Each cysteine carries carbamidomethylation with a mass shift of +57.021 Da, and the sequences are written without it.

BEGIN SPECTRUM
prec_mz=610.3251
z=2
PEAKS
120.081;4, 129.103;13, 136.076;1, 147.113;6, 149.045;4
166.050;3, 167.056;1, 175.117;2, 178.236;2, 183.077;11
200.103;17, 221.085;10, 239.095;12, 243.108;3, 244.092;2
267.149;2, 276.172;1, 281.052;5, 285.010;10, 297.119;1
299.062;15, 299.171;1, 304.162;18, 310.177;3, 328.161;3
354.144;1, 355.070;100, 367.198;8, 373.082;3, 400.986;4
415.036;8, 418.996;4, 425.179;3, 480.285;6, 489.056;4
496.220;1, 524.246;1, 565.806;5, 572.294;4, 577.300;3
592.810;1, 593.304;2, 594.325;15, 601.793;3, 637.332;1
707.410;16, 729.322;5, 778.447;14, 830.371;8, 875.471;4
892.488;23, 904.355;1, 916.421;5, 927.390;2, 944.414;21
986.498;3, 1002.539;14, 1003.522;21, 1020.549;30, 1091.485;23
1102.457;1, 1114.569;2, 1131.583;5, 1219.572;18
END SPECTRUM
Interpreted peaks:
mz,ion
147.113,y1 +K
310.177,y2 +Y
367.198,y3 +G
480.285,y4 +L
594.325,y5 +N
707.410,y6 +L
778.447,y7 +A
892.488,y8 +N
1020.549,y9 +Q
200.103,b2 +AQ
328.161,b3 +Q
129.103,y1-H2O
577.300,y5-NH3
875.471,y8-NH3
1003.522,y9-NH3
1131.583,y10-NH3
183.077,b2-NH3
425.179,b4-NH3
496.220,b5-NH3
299.171,internal-NAL
136.076,Imm-Y
What it could be:
  AQQNALNLGYK	leaning, 65%
  AQQNAINLGYK	doubtful, 35%
I/L variants: identical fragment masses.

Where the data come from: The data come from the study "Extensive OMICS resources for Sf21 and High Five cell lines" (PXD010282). The study's record names Spodoptera frugiperda and Trichoplusia ni. Sample conditions: strain: High Five; material: cells; extract: tryptic peptides, high pH reversed-phase prefractionated; method: MaxQuant Andromeda peak list, HCD FTMS. Cleavage enzyme: trypsin. Peaks come from MaxQuant's processed lists, in which most multiply charged fragments are given as 1+.